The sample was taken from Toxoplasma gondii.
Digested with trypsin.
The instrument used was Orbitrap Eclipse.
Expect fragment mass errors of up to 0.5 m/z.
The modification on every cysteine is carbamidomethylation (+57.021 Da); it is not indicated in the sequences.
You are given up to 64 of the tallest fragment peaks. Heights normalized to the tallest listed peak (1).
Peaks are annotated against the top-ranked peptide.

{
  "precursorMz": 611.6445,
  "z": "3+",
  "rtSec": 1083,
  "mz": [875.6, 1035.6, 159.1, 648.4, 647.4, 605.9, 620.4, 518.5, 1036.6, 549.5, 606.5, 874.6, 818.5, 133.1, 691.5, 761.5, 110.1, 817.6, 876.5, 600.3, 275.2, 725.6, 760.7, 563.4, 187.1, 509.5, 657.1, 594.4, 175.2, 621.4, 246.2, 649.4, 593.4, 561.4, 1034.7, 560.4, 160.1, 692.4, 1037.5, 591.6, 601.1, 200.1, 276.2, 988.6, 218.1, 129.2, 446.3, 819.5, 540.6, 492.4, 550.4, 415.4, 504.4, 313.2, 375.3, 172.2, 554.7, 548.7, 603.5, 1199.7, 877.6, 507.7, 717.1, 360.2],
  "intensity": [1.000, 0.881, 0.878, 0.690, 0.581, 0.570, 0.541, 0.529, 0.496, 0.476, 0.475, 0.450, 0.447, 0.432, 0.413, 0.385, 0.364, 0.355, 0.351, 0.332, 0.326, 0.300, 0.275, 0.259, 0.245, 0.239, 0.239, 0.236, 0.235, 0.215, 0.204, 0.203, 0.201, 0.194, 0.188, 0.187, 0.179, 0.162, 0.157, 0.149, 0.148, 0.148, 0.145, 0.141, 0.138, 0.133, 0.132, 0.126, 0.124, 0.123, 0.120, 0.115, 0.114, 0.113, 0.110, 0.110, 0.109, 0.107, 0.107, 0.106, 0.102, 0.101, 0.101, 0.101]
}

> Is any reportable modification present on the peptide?
No, none.

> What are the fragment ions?
110.1 [imm. H], 172.2 [a2], 175.2 [y1], 200.1 [b2], 275.2 [y5^2+], 313.2 [b3], 446.3 [b8^2+], 492.4 [y4], 504.4 [b5-NH3], 549.5 [y5], 550.4 [y5 isotope], 591.6 [y11-H2O^2+], 600.3 [y11^2+], 603.5 [y6-NH3], 605.9 [prec-H2O^3+], 620.4 [y6], 621.4 [y6 isotope], 657.1 [y12^2+], 691.5 [y7], 692.4 [y7 isotope], 725.6 [y13^2+], 817.6 [y15^2+], 1199.7 [y11]

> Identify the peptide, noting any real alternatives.
QAIAHIQENHAAGPGYR (confidence 0.99)